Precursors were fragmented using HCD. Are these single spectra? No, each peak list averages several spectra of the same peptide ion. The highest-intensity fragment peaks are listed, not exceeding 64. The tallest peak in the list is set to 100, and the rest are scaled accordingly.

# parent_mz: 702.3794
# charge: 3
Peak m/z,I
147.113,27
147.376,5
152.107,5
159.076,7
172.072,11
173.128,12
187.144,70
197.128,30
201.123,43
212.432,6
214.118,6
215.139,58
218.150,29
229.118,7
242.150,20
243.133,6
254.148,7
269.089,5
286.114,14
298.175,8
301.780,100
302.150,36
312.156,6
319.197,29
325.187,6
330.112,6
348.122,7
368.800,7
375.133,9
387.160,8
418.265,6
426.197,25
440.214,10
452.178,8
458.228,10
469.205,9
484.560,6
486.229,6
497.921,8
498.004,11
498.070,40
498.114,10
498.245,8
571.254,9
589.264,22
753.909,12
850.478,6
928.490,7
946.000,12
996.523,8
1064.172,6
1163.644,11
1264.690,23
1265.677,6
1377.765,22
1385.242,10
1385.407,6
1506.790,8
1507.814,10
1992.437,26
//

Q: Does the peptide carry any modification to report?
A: None.

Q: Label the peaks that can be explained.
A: [(147.113, "y1"), (218.150, "y2"), (319.197, "y3"), (418.265, "y4"), (850.478, "y7"), (1163.644, "y10"), (1264.690, "y11"), (1377.765, "y12"), (753.909, "y13(2+)"), (946.000, "y17(2+)"), (996.523, "y18(2+)"), (215.139, "b2"), (201.123, "y2-NH3"), (197.128, "b2-H2O"), (254.148, "b3-H2O"), (187.144, "a2"), (159.076, "int. TG"), (172.072, "int. GN"), (214.118, "int. NV"), (229.118, "int. VE"), (243.133, "int. EI"), (286.114, "int. GNN"), (387.160, "int. TGNN"), (1265.677, "y11 13C")]

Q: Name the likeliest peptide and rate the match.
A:
* ITGNNVEITEALREFVTAK (prob. 99%)

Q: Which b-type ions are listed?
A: b2.

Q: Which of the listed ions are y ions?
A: y1, y2, y3, y4, y7, y10, y11, y12, y13, y17 and y18.

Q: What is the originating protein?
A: Ribosome hibernation promoting factor (hpf, P0AFX0), residues 5 to 23.

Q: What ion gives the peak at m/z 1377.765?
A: The peak at m/z 1377.765 comes from y12, that is, the last 12 residues (ITEALREFVTAK), charge 1+.